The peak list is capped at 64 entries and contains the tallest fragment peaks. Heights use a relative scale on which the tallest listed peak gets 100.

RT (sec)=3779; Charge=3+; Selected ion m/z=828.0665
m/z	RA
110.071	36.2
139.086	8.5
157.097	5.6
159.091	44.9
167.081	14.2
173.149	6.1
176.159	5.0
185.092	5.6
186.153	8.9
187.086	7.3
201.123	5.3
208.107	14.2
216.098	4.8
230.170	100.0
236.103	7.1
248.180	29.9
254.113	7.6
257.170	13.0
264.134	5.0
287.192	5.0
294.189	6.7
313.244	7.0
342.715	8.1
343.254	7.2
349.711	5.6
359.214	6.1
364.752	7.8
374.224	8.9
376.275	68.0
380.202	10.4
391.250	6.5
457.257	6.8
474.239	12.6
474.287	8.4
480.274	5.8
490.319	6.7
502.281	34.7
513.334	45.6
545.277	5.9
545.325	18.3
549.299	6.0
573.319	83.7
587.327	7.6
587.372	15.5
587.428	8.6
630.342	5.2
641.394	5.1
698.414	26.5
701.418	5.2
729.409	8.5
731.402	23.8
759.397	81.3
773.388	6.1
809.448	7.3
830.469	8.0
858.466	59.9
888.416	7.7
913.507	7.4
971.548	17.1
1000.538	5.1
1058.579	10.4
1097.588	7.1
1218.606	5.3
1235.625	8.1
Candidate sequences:
1. (+229.16)-GSQAWVLSC(+57.02)S(+79.97)PSSQGQHK(+229.16) (prob. 0.98)
Formula: C97[13C]8H167N28[15N]2O35PS
Calculated monoisotopic mass: 2481.1878 Da
Error: -4.1 ppm
Backbone bonds with an ion: 16 of 17
Taxon: Homo sapiens
What each peak is:
  110.071 imm H
  157.097 int. PS-CO
  159.091 imm W
  167.081 int. PS-H2O
  185.092 int. PS
  201.123 int. LS
  216.098 int. SQ
  230.170 intact tag
  257.170 y2++
  287.192 b1+
  349.711 y4++
  374.224 b2+
  376.275 y1+
  457.257 y6++
  474.287 a3+
  502.281 b3+
  513.334 y2+
  545.325 a4+
  549.299 y8++
  573.319 b4+
  641.394 y3+
  698.414 y4+
  731.402 a5+
  759.397 b5+
  809.448 y5-NH3+
  830.469 a6+
  858.466 b6+
  913.507 y6+
  971.548 b7+
  1000.538 y7+
  1058.579 b8+
  1097.588 y8+
  1218.606 b9+

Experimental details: Species sampled: Homo sapiens. Enzyme used for proteolysis: trypsin. The spectra were recorded on Q Exactive.